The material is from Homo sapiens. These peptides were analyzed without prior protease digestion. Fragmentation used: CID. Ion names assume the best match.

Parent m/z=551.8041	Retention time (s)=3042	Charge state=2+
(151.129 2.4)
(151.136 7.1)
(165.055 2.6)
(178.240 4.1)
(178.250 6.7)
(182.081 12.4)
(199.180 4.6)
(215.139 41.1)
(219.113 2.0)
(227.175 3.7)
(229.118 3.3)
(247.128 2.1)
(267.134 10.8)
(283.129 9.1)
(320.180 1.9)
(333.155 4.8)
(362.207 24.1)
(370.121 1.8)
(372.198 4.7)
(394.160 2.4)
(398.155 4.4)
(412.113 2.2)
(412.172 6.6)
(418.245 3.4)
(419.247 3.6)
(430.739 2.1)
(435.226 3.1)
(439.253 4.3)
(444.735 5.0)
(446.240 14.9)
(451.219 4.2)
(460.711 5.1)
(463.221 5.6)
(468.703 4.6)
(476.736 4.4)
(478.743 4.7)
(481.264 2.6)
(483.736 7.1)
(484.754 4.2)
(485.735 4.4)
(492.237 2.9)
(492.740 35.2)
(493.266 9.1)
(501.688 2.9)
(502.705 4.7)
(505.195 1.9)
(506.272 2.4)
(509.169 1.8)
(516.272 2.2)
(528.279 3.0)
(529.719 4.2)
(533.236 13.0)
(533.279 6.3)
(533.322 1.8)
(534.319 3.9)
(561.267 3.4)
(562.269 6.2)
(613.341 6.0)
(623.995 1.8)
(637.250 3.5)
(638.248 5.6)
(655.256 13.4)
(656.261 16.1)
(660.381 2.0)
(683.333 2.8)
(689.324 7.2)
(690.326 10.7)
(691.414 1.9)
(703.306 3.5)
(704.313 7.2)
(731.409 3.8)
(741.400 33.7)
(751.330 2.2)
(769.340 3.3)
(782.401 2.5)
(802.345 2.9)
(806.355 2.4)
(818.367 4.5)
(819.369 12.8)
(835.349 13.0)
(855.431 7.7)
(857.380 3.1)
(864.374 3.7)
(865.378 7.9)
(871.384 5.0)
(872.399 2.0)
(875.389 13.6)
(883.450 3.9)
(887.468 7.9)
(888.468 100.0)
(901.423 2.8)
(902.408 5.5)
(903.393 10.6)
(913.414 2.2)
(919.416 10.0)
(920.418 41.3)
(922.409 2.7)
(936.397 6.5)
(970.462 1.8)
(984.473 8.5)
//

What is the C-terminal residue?
Valine [V].

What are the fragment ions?
y2 (215.139), y3 (362.207), y7 (731.409), b3 (372.198), b6 (613.341), b7 (741.400), b8 (888.468), b8^2 (444.735), b9^2 (493.266), b9-17^2 (484.754), internal GLQF (446.240)

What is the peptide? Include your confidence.
SQRAGLQFPV
Posterior probability: 99%
Other possibilities: none found

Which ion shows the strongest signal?
For m/z 888.468, the assignment is b8: the first 8 residues (SQRAGLQF), charge 1+.

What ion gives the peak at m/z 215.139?
That's y2 at m/z 215.139, in other words the last 2 residues (PV), charge 1+.

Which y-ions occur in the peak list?
y2, y3 and y7.

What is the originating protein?
Histone H2A.Z (H2AZ1, P0C0S5), residues 21 to 30 (shared; other genes: 1).